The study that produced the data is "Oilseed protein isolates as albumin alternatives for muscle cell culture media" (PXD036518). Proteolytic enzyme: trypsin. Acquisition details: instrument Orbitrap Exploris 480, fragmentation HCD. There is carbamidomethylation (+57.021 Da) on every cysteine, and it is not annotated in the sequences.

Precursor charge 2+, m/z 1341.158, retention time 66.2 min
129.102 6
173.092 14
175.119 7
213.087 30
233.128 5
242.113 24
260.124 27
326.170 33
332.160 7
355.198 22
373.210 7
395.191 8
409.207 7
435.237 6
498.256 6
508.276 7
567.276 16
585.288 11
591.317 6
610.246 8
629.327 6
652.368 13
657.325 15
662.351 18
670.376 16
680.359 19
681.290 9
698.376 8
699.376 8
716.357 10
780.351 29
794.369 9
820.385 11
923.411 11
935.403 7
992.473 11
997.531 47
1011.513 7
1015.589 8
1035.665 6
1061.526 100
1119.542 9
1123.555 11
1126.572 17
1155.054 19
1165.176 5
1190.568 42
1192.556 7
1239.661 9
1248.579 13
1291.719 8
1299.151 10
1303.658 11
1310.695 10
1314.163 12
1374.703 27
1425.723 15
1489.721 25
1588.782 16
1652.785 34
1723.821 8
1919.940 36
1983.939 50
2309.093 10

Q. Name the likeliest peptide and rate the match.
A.
* TASLPDLPYAYDALEPAISEEIM[+15.9949]R - 0.99

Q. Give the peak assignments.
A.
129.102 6 ?
173.092 14 b2
175.119 7 y1
213.087 30 internal PD
233.128 5 ?
242.113 24 b3-H2O
260.124 27 b3
326.170 33 internal LPD
332.160 7 internal PYA
355.198 22 b4-H2O
373.210 7 b4
395.191 8 ?
409.207 7 ?
435.237 6 y3
498.256 6 internal PAISE
508.276 7 ?
567.276 16 b6-H2O
585.288 11 b6
591.317 6 ?
610.246 8 internal PYAYD
629.327 6 y5-CH4SO
652.368 13 ?
657.325 15 internal PDLPYA
662.351 18 ?
670.376 16 a7
680.359 19 b7-H2O
681.290 9 internal PYAYDA
698.376 8 b7
699.376 8 ?
716.357 10 y6-CH4SO
780.351 29 y6
794.369 9 ?
820.385 11 ?
923.411 11 ?
935.403 7 ?
992.473 11 y17^2+
997.531 47 y9-CH4SO
1011.513 7 b10-H2O
1015.589 8 ?
1035.665 6 ?
1061.526 100 y9
1119.542 9 ?
1123.555 11 ?
1126.572 17 y10-CH4SO
1155.054 19 y20^2+
1165.176 5 ?
1190.568 42 y10
1192.556 7 ?
1239.661 9 y11-CH4SO
1248.579 13 ?
1291.719 8 ?
1299.151 10 ?
1303.658 11 y11
1310.695 10 y12-CH4SO
1314.163 12 ?
1374.703 27 y12
1425.723 15 y13-CH4SO
1489.721 25 y13
1588.782 16 y14-CH4SO
1652.785 34 y14
1723.821 8 y15
1919.940 36 y17-CH4SO
1983.939 50 y17
2309.093 10 y20

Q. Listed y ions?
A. y1, y3, y6, y9, y10, y11, y12, y13, y14, y15, y17 and y20.

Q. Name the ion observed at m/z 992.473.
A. Assignment for m/z 992.473: y17^2+, i.e. the last 17 residues (PYAYDALEPAISEEIMR), charge 2+.